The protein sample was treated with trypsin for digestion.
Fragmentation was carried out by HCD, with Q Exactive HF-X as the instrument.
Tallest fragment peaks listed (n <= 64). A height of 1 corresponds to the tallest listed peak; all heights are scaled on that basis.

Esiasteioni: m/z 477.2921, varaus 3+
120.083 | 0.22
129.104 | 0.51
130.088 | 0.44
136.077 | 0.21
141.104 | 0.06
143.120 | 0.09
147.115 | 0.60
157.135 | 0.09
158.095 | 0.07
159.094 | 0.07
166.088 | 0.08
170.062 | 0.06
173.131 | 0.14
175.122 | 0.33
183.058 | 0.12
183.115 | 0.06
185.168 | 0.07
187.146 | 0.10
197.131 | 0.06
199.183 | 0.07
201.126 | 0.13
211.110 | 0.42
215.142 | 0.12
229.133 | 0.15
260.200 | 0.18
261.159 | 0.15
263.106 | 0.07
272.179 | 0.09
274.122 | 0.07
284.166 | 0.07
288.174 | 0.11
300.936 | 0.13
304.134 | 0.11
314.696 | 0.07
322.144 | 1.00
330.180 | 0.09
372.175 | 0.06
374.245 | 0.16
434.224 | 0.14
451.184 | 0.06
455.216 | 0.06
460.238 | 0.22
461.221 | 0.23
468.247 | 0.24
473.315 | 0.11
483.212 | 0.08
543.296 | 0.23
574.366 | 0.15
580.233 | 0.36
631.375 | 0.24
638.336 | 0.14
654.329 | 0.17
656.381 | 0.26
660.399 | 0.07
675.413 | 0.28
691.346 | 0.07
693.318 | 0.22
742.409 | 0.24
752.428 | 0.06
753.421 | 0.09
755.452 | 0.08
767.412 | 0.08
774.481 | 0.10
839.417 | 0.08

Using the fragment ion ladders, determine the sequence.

The precursor at m/z 477.2921 with charge 3+ has a neutral mass of 1428.854 Da.

y series, read from the C-terminus, beginning at water plus a proton (19.018):
y1 147.115: +128.097 = K
y2 261.159: +114.044 = N
y3 374.245: +113.086 = L/I
y4 473.315: +99.070 = V
y5 574.366: +101.051 = T
y6 675.413: +101.047 = T
y7 774.481: +99.068 = V
Mass difference, last y ion to MH+: 655.38 = an open gap

Beginning at a proton (1.007), read the b ions from the N-terminus:
b? 543.296: +542.289 = an open gap
b? 656.381: +113.085 = L/I
b? 755.452: +99.071 = V

Result: {542.289}LVTTVLNK, incomplete where a mass is shown. Any L could be I.

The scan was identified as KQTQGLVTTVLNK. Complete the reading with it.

The gap of 542.289 is KQTQG, calculated 542.281.
Peptide mass: 1428.830 Da (calculated).

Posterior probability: 99%
Fragment ions: 147.115 -> y1+, 261.159 -> y2+, 374.245 -> y3+, 473.315 -> y4+, 574.366 -> y5+, 675.413 -> y6+, 774.481 -> y7+, 543.296 -> b5+, 656.381 -> b6+, 755.452 -> b7+, 129.104 -> y1-H2O+, 130.088 -> y1-NH3+, 120.083 -> b2-H2O++